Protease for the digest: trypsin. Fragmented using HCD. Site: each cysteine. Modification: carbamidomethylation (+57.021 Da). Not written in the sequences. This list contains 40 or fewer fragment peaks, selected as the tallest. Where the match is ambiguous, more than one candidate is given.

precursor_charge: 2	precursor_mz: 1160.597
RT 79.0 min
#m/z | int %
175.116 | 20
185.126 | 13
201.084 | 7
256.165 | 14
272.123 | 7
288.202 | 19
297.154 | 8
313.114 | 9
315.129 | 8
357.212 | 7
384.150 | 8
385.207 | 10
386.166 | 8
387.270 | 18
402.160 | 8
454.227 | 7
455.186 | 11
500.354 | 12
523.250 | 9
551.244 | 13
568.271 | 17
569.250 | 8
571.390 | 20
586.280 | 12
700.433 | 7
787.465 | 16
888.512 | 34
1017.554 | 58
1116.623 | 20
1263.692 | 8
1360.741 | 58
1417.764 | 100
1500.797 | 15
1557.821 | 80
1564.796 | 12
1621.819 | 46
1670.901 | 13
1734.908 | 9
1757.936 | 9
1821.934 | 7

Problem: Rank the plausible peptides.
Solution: IAAENSIGM[+15.9949]GPFVETSEALVIR, 99%

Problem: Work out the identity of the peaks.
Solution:
* 175.12 = y1
* 185.13 = b2
* 201.08 = internal-AE
* 256.17 = b3
* 272.12 = internal-AAE
* 288.20 = y2
* 315.13 = internal-AEN
* 357.21 = a4
* 385.21 = b4
* 386.17 = internal-AAEN
* 387.27 = y3
* 402.16 = internal-AENS
* 500.35 = y4
* 568.27 = b6-18
* 569.25 = b6-17
* 571.39 = y5
* 586.28 = b6
* 700.43 = y6
* 787.47 = y7
* 888.51 = y8
* 1017.55 = y9
* 1116.62 = y10
* 1263.69 = y11
* 1360.74 = y12
* 1417.76 = y13
* 1500.80 = y14-64
* 1557.82 = y15-64
* 1564.80 = y14
* 1621.82 = y15
* 1670.90 = y16-64
* 1734.91 = y16
* 1757.94 = y17-64
* 1821.93 = y17